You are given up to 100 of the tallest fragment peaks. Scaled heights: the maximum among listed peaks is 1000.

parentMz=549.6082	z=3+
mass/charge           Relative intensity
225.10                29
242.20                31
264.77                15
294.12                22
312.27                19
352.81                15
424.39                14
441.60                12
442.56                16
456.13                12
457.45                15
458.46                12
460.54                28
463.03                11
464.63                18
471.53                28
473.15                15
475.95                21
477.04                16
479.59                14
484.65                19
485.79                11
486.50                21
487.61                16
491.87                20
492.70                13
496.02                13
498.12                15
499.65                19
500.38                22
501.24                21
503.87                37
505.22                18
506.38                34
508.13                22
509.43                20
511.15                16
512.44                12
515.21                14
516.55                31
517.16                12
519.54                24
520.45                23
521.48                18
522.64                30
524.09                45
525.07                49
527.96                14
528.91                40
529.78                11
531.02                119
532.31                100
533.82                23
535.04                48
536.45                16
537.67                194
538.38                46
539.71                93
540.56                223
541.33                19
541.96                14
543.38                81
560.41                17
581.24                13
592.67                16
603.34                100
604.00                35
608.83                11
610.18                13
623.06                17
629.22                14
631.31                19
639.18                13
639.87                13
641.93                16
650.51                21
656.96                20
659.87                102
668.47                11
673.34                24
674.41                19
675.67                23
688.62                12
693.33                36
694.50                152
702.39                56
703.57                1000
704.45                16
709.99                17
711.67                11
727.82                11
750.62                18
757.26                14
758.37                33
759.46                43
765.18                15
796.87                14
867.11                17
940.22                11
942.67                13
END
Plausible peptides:
1. QLEAEQAYKYM[Oxidation]IK[Oxidation], possible
Peak labels:
y9^2: 603.34
y11^2: 703.57
b2: 242.20
b9^2: 531.02
y11-18^2: 694.50
b2-17: 225.10

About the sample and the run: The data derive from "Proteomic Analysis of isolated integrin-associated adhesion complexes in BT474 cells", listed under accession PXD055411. The biological material was derived from Homo sapiens. The sample: strain: BT474; material: isolated integrin-associated adhesion complexes. MS/MS acquired on LTQ FT. The fragment scans are low resolution (about ±0.5 m/z).